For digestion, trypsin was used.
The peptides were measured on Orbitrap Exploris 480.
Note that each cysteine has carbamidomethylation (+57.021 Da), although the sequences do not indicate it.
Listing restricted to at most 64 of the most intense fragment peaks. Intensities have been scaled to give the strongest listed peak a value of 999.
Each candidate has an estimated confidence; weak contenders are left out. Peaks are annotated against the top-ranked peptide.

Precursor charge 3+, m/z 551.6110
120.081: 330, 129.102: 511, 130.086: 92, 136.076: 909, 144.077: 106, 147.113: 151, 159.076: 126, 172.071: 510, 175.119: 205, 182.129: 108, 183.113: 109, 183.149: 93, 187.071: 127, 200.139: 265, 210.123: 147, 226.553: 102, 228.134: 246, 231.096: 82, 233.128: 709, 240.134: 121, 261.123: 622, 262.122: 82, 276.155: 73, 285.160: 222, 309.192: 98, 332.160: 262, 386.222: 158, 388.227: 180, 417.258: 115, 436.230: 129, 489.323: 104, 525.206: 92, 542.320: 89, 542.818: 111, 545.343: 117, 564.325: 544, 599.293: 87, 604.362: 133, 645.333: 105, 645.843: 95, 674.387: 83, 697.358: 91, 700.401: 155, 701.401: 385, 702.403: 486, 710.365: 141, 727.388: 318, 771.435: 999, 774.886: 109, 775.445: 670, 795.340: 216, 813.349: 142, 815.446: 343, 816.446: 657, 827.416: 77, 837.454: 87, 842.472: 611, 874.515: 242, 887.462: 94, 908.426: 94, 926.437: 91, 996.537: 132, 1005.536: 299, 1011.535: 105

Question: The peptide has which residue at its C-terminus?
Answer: That is lysine (K).

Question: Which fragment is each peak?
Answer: 147.113 is y1; 417.258 is y3; 564.325 is y4; 727.388 is y5; 1011.535 is y8; 813.349 is b7; 926.437 is b8; 129.102 is y1-H2O; 130.086 is y1-NH3; 710.365 is y5-NH3; 525.206 is b4-H2O; 795.340 is b7-H2O; 908.426 is b8-H2O; 231.096 is a2; 120.081 is immonium F; 136.076 is immonium Y

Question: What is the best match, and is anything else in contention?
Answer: EEFHVGNLYFNRK
Confidence: almost certain, 99%
Close rivals: none

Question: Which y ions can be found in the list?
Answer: y1, y3, y4, y5 and y8.

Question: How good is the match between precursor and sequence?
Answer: The theoretical value, m/z 551.6108, yields a relative error of +0.3 ppm.

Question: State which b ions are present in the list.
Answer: b7 and b8.